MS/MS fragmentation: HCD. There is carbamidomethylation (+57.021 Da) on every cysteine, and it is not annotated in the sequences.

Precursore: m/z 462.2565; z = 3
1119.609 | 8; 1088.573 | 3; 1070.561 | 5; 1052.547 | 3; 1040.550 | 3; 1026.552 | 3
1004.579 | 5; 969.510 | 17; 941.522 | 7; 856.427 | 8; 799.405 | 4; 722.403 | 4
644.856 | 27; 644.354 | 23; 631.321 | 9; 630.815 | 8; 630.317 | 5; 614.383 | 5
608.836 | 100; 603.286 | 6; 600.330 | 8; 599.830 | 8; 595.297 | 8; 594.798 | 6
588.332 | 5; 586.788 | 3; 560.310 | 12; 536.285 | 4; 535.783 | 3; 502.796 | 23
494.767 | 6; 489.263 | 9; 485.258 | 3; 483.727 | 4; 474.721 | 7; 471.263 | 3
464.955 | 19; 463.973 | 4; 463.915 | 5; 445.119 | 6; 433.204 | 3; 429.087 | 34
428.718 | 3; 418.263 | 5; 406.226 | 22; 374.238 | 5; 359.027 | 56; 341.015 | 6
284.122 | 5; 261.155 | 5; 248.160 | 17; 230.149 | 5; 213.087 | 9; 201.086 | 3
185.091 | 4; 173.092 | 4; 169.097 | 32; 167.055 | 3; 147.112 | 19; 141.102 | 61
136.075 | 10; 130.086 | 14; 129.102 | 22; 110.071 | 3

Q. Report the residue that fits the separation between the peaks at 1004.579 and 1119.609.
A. The match is aspartate (D): gap 115.030, residue mass 115.027.

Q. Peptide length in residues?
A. Length: 13 residues.

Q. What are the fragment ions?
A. y_1 +K at 147.11, y_2 +T at 248.16, y_4 +GL at 418.26, y_6 +PV at 614.38, y_9 +AYR at 1004.58, y_9(2+) at 502.80, y_10 +D at 1119.61, y_10(2+) at 560.31, y_11(2+) +P at 608.84, y_11(3+) at 406.23, y_12(2+) +A at 644.35, b_2 +PA at 169.10, y_1-H2O at 129.10, y_1-NH3 at 130.09, y_2-H2O at 230.15, y_11-H2O(2+) at 599.83, a_2 at 141.10, int(PD-CO) at 185.09, int(PD) at 213.09, int(APD) at 284.12, int(PDAYR) at 603.29, imm Y at 136.08, y_11-H2O(2+)+i at 600.33, y_12(2+)+i at 644.86

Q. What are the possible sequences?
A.
1. PAPDAYRPVGLTK [0.99]